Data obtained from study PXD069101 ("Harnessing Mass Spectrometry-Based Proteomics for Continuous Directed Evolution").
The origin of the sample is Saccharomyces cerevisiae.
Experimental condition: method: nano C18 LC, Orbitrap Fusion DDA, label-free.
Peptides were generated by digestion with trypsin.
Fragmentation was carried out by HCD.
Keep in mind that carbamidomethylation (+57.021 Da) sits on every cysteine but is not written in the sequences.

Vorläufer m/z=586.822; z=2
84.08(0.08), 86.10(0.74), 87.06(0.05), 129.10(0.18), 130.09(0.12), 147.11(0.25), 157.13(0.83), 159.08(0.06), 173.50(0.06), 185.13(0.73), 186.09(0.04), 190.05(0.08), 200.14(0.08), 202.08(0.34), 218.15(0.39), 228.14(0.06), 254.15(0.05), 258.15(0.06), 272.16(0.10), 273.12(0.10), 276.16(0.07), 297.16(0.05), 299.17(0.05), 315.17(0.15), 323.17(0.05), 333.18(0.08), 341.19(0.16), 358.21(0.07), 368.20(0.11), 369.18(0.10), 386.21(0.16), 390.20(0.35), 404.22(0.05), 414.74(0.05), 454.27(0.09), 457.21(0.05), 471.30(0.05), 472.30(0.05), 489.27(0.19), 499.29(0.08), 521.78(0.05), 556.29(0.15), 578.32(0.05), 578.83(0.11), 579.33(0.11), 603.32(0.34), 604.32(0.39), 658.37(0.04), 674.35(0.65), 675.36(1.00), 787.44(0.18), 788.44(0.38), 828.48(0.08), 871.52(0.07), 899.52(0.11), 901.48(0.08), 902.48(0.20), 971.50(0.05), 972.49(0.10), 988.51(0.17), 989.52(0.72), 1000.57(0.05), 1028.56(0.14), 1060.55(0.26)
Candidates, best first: {"LASNLANVGDAK": "99%"}
Modified residues: none | Molecular formula: C49H85N15O18 | Monoisotopic mass: 1171.6197 Da | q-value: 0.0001 | Species: Saccharomyces cerevisiae | Residues whose order the peaks leave open: L1-A2
Ion assignments: 157.13 is a2, 86.10 is imm L/I, 185.13 is b2, 674.35 is y7, 218.15 is y2, 390.20 is y4, 202.08 is internal SN, 603.32 is y6, 147.11 is y1, 489.27 is y5, 129.10 is y1-H2O, 787.44 is y8, 988.51 is y10, 386.21 is b4, 315.17 is y3-H2O, 130.09 is y1-NH3, 368.20 is b4-H2O, 272.16 is b3, 273.12 is internal ASN, 369.18 is b4-NH3, 333.18 is y3, 901.48 is y9, 84.08 is imm K-NH3, 499.29 is b5, 200.14 is y2-H2O, 358.21 is a4, 228.14 is internal NL, 159.08 is internal AS, 87.06 is imm N, 299.17 is internal NLA, 471.30 is a5, 254.15 is b3-H2O, 186.09 is internal AN